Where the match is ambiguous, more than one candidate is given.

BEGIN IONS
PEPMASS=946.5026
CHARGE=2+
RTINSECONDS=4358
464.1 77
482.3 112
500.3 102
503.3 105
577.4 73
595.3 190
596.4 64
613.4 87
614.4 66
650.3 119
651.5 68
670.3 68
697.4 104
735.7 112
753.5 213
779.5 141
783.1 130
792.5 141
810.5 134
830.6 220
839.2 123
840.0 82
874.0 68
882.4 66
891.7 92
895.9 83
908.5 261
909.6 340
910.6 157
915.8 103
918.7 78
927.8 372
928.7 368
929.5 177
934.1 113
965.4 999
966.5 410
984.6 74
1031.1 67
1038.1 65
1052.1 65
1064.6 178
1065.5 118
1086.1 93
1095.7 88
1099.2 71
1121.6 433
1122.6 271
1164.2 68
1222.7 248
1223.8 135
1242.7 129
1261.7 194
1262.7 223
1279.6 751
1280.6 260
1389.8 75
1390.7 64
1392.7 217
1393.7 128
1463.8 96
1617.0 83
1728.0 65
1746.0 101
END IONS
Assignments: b5-H2O = 482.3, b5 = 500.3, y4 = 503.3, b6-H2O = 595.3, b6 = 613.4, y5 = 650.3, b7 = 670.3, b8-H2O = 753.5, y6 = 779.5, y15++ = 783.1, b9-H2O = 810.5, y16-H2O++ = 830.6, y7 = 908.5, b10-H2O = 909.6, b10-H2O iso1 = 910.6, b10 = 927.8, y8 = 965.4, y8 iso1 = 966.5, b11 = 984.6, y9 = 1064.6, y9 iso1 = 1065.5, b12-H2O = 1095.7, y10 = 1121.6, y10 iso1 = 1122.6, y11 = 1222.7, y11 iso1 = 1223.8, b13 = 1242.7, y12-H2O = 1261.7, y12-NH3 = 1262.7, y12 = 1279.6, y12 iso1 = 1280.6, b14 = 1389.8, b14 iso1 = 1390.7, y13 = 1392.7, y13 iso1 = 1393.7, y14 = 1463.8, b16 = 1617.0, b17-H2O = 1728.0, b17 = 1746.0
Plausible peptides:
  TILTALGTGVGEEFNLEK, 99%
Modified residues: none | Molecular formula: C84H138N20O29 | Error: -1.7 ppm | Neutral mass: 1890.991 Da | Order taken from the database: T1-L3, N15-L16

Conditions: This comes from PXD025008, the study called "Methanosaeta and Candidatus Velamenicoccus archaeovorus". Cleavage enzyme: trypsin. Instrument: LTQ Orbitrap Velos, CID. Fragments were measured at unit resolution, so match them within 0.5 m/z.